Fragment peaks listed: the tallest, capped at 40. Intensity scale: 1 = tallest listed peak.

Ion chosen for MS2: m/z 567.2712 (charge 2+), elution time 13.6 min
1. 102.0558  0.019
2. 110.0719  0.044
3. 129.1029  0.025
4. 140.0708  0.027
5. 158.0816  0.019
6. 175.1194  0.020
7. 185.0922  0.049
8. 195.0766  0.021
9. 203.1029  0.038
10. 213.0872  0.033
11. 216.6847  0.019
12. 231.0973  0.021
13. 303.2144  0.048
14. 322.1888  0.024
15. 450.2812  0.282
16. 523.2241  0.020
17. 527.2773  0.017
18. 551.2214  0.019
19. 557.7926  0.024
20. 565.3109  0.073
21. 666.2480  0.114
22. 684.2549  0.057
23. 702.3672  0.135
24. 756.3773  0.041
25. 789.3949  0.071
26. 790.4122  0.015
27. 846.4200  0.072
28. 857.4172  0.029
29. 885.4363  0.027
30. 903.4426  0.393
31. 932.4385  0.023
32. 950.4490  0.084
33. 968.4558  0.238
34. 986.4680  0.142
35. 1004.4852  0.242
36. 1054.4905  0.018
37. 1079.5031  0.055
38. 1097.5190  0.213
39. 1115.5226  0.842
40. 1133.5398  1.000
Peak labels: 903.4426 -> y8 | 450.2812 -> y3 | 1004.4852 -> y9 | 968.4558 -> b9 | 986.4680 -> y9-H2O | 702.3672 -> y5 | 666.2480 -> b7-H2O | 950.4490 -> b9-H2O | 565.3109 -> y4 | 846.4200 -> y7 | 789.3949 -> y6 | 684.2549 -> b7 | 110.0719 -> Imm-H | 203.1029 -> a2 | 213.0872 -> b2-H2O | 885.4363 -> y8-H2O | 322.1888 -> y2 | 231.0973 -> b2 | 102.0558 -> a1 | 551.2214 -> b6-H2O
Suggested sequence: ETGGSHDKRF
Probability: 99%
Close rivals: none in contention
Mods: none
Calculated mass: 1132.5261 Da
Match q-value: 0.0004
Residues the ladder does not order: none

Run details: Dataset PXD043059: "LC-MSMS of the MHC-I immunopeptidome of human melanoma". Origin (species): Homo sapiens. The sample: extract: MHC class I immunoprecipitated peptides. Digestion: none; peptides measured without protease treatment. MS/MS acquired on orbitrap.